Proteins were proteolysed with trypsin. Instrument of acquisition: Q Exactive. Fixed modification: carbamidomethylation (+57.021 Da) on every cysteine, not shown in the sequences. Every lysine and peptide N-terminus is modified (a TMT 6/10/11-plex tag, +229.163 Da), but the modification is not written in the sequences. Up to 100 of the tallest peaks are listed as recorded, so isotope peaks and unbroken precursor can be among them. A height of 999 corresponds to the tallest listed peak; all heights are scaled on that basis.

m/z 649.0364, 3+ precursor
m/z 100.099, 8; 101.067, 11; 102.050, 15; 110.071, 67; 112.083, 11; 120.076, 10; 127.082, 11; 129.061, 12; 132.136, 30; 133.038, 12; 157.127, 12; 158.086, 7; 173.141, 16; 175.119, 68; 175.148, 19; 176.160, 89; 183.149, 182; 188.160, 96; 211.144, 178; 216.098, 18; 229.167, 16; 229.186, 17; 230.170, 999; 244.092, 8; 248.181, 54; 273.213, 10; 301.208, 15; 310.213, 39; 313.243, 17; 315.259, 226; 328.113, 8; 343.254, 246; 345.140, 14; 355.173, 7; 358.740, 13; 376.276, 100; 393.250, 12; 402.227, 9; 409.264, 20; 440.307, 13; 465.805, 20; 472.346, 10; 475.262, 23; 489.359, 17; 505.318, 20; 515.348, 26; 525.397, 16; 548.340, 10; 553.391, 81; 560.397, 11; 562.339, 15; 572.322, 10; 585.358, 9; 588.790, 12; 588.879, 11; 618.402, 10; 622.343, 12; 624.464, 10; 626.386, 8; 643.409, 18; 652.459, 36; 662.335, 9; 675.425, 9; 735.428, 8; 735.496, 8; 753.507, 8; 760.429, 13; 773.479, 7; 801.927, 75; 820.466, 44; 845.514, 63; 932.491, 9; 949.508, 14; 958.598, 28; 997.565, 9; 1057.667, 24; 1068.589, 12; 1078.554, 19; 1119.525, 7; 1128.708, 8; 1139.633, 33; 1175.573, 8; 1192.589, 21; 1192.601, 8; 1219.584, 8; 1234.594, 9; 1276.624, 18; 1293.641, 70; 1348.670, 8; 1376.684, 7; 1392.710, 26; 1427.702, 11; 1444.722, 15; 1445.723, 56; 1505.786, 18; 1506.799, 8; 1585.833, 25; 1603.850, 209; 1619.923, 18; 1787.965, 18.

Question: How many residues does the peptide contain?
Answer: Its length is 12 residues.

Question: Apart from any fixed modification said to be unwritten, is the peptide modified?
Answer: Negative.

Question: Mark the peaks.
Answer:
  175.119 y1 +R
  820.466 y4 +CQK
  949.508 y5 +E
  475.262 y5++
  1078.554 y6 +E
  1192.589 y7 +N
  1293.641 y8 +T
  1392.710 y9 +V
  1505.786 y10 +L
  801.927 y11++ +P
  343.254 b1 +I
  440.307 b2 +P
  553.391 b3 +L
  652.459 b4 +V
  753.507 b5 +T
  515.348 y2-NH3
  643.409 y3-NH3
  402.227 y4-NH3++
  932.491 y5-NH3
  1175.573 y7-NH3
  1276.624 y8-NH3
  1585.833 y11-NH3
  735.496 b5-H2O
  315.259 a1
  525.397 a3
  624.464 a4
  310.213 int. PLV
  345.140 int. TNE
  230.170 intact tag
  1506.799 y10 isotope

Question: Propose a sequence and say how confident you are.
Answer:
* IPLVTNEECQKR: high, 99%

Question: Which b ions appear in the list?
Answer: b1, b2, b3, b4 and b5.

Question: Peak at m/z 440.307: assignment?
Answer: Ion: b2. m/z: 440.307. Corresponds to the first 2 residues (IP), charge 1+.